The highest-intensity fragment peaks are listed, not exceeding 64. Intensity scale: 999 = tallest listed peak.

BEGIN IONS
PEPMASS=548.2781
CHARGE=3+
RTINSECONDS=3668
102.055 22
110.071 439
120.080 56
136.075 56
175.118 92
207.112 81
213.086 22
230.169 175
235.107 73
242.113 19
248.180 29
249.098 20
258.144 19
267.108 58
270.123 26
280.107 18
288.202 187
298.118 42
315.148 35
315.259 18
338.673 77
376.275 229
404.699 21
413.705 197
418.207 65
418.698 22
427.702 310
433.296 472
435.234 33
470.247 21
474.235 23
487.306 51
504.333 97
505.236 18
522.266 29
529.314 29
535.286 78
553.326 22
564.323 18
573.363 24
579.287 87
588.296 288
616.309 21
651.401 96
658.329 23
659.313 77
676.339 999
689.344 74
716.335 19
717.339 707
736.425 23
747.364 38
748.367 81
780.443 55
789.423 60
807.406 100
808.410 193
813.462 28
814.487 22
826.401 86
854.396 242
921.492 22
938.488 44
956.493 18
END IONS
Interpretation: [TMT6plex]-WGDEHIPGSPYR, 0.99
Chemical formula: C72[13C]4H108N19[15N]O21 | Share of listed intensity explained: 61% | Cleavages seen: 8 of 11 | Taxon: Felis catus | Observed mass: 1641.812 Da | Residues whose order the peaks leave open: W1-D3, P10-Y11
Peak labels:
102.055: immonium E
110.071: immonium H
136.075: immonium Y
175.118: y1
230.169: whole tag
242.113: internal PGS
249.098: internal EH-H2O
267.108: internal EH
338.673: y6^2
418.207: y3-NH3
418.698: b5-H2O^2
427.702: b5^2
435.234: y3
505.236: y4-NH3
522.266: y4
579.287: y5
588.296: b3
658.329: y6-H2O
659.313: y6-NH3
676.339: y6
689.344: a4
717.339: b4
789.423: y7
826.401: a5
854.396: b5

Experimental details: Sample origin: Felis catus. Conditions of this sample: material: kidney cortex. The proteins were cleaved with trypsin. The peptides were measured on Orbitrap Fusion Lumos.